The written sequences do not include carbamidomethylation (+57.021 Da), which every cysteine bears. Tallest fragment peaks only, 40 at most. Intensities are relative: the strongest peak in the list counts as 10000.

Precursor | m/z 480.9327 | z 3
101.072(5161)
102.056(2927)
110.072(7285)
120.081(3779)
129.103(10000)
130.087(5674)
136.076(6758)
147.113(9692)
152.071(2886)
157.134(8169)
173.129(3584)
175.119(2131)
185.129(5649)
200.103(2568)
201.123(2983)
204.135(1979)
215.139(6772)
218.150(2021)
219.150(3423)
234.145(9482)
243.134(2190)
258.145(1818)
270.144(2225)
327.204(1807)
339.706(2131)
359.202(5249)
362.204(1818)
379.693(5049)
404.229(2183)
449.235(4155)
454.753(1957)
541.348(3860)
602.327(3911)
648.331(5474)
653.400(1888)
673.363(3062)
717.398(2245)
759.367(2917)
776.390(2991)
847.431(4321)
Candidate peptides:
  RLTGLHETASIDK (90%)
Molecular formula: C61H105N19O21; Monoisotopic mass: 1439.7732 Da; Precursor error: +2.1 ppm; Matched intensity: 29%; Bonds covered: 5 of 12; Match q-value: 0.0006; Protein: Glutamine synthetase (gln-3, Q9U307); Protein positions: 304-316
Ion assignments: 102.06 (E immonium); 110.07 (H immonium); 129.10 (y1-H2O); 130.09 (y1-NH3); 147.11 (y1); 258.15 (y5-H2O++); 339.71 (b6++); 404.23 (b7++); 454.75 (b8++); 541.35 (b5)

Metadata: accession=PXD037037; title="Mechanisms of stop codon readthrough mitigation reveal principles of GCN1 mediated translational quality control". Species listed for the study: Caenorhabditis elegans and Homo sapiens. Protease: trypsin. Instrument = Q Exactive HF; fragmentation = HCD.